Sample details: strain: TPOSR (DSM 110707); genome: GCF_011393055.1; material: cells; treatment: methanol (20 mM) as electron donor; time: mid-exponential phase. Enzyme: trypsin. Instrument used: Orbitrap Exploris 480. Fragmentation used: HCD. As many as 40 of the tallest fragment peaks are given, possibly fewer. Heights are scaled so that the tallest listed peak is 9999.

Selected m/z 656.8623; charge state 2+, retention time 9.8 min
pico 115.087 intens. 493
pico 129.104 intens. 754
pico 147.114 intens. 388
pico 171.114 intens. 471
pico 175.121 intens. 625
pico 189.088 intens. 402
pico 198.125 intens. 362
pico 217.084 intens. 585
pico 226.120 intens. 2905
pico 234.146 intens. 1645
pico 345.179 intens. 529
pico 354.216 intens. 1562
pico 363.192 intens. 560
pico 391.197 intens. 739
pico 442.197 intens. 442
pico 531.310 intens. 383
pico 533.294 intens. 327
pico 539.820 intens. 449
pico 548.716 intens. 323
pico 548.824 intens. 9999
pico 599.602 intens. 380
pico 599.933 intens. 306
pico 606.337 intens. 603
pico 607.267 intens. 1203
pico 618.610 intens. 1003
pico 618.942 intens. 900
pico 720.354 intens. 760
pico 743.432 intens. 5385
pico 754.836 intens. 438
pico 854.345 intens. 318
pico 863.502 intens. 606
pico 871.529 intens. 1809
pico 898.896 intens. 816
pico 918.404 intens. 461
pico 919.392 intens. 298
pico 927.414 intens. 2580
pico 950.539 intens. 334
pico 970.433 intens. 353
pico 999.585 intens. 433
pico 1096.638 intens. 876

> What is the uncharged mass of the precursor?
1311.710 Da, which is the difference m/z − 1.00728 multiplied by 2.

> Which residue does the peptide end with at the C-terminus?
Lysine [K].

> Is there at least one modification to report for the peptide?
No, nothing to report.

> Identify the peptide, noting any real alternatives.
TDPQKPIAVESK (confidence 0.99)

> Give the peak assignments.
{"y1-H2O": 129.10, "y1": 147.11, "int(AV)": 171.11, "a2": 189.09, "int(PQ-CO)": 198.13, "b2": 217.08, "int(PQ)": 226.12, "y2": 234.15, "y3-H2O": 345.18, "int(PQK)": 354.22, "y3": 363.19, "b4": 442.20, "y5": 533.29, "y10-H2O++": 539.82, "y10++": 548.82, "y11++": 606.34, "y7": 743.43, "y8": 871.53, "b9": 950.54, "y9": 999.59, "y10": 1096.64}

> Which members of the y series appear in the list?
y1, y2, y3, y5, y7, y8, y9, y10 and y11.

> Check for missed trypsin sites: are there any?
Zero missed sites.